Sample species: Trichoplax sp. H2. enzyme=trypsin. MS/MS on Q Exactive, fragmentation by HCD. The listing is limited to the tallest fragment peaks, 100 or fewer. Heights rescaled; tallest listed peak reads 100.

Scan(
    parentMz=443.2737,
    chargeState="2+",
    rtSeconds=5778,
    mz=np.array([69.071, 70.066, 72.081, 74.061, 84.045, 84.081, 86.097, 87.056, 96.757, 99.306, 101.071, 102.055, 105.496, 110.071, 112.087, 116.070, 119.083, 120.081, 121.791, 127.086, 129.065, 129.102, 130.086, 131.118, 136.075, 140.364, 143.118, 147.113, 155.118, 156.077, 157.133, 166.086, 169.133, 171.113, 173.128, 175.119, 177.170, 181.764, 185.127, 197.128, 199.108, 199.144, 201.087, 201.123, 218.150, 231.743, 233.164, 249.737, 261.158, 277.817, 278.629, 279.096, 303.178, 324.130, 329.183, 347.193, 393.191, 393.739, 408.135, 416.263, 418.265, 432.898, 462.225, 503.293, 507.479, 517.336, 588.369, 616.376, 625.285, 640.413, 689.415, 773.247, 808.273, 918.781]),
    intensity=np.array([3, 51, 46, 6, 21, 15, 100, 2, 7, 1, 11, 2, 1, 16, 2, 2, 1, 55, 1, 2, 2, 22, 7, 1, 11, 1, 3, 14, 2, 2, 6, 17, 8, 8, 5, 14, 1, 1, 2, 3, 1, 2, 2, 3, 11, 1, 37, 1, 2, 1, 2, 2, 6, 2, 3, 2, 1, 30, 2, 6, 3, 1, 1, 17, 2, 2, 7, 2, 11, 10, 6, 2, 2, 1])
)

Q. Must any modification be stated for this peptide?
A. No, there is none to report.

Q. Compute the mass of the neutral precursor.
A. 884.533 Da, i.e. (m/z − 1.00728) × 2.

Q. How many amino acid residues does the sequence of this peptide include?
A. The peptide is 9 residues long.

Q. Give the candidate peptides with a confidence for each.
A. VPTAVSIAK, almost certain

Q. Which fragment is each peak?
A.
m/z 147.113: y1
m/z 218.150: y2
m/z 418.265: y4
m/z 517.336: y5
m/z 588.369: y6
m/z 689.415: y7
m/z 393.739: y8^2
m/z 197.128: b2
m/z 129.102: y1-18
m/z 130.086: y1-17
m/z 201.123: y2-17
m/z 169.133: a2
m/z 143.118: AV-28 internal
m/z 157.133: IA-28 internal
m/z 171.113: AV internal
m/z 185.127: IA internal
m/z 199.108: PT internal
m/z 70.066: Imm-P
m/z 72.081: Imm-V
m/z 74.061: Imm-T
m/z 84.081: Imm-K-17
m/z 86.097: Imm-L/I